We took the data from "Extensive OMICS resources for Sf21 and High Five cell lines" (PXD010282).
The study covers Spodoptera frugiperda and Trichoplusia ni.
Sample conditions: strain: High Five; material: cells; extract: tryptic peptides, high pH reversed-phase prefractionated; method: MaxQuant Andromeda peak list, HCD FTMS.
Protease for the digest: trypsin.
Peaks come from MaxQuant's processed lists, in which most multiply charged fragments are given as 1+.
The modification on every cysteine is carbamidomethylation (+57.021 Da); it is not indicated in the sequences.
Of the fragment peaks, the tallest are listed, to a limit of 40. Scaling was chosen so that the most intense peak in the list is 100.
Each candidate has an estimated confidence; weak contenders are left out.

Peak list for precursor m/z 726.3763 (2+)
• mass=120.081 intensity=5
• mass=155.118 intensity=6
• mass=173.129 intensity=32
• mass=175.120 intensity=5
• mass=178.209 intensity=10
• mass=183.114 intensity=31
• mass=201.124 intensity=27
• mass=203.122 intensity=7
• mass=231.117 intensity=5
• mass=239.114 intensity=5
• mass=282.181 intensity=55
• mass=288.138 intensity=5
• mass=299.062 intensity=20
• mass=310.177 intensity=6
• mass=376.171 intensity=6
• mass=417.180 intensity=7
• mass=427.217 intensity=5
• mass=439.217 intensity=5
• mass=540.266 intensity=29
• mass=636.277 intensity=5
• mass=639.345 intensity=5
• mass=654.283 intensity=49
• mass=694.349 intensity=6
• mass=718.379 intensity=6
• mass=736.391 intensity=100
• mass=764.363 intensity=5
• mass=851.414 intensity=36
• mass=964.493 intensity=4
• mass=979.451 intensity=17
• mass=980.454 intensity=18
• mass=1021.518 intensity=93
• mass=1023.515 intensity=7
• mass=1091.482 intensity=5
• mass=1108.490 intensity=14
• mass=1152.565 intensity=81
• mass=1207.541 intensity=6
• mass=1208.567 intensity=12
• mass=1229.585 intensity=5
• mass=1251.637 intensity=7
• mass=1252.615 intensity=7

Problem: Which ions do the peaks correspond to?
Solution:
736.391,y6+
1021.518,y9+
1152.565,y10+
282.181,b3-H2O+
851.414,y7+
173.129,a2+
183.114,b2-H2O+
540.266,y4+
201.124,b2+
1251.637,y11+
203.122,internal-VM-CO
417.180,internal-MGLD
718.379,y6-H2O+
310.177,y2+
288.138,internal-VMG
427.217,internal-PVTE
231.117,internal-VM
639.345,y5+
439.217,y3+
964.493,y8+

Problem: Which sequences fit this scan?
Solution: VTVMGLDPVTEYK [confident, 99%]

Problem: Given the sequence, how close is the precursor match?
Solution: Expected m/z 726.3762; deviation +0.2 ppm.

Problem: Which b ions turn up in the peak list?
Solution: b2.

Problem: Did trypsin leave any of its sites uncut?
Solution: No missed sites.